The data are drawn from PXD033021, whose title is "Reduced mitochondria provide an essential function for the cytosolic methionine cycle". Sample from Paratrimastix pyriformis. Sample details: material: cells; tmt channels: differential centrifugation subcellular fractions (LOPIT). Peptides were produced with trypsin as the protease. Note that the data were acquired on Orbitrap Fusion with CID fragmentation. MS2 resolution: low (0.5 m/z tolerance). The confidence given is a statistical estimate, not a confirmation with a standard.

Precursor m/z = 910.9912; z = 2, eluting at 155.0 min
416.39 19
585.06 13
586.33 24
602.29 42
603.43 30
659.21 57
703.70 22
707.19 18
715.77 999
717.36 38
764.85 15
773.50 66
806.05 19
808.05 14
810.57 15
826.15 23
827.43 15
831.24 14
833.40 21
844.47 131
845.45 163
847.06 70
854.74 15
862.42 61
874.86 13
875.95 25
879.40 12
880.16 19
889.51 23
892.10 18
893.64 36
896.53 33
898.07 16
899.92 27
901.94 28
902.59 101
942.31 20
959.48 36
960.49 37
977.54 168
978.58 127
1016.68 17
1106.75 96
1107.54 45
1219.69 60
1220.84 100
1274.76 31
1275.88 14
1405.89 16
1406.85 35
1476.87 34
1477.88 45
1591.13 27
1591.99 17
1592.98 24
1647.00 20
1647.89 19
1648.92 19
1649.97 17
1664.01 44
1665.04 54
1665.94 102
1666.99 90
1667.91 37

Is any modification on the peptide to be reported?
Yes, list acetylation on the N-terminus and a TMT 6/10/11-plex tag on K5.

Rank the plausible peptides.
{"(+42.01)-SFDLK(+229.16)DEIWALGR": "99%"}

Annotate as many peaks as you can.
m/z 602.29: y5
m/z 715.77: y10(2+) or y6
m/z 844.47: y7 or b5-H2O
m/z 845.45: b5-NH3
m/z 862.42: b5
m/z 901.94: parent-H2O(2+)
m/z 960.49: b6-NH3
m/z 977.54: b6
m/z 978.58: b6 iso1
m/z 1106.75: b7
m/z 1219.69: b8
m/z 1476.87: b10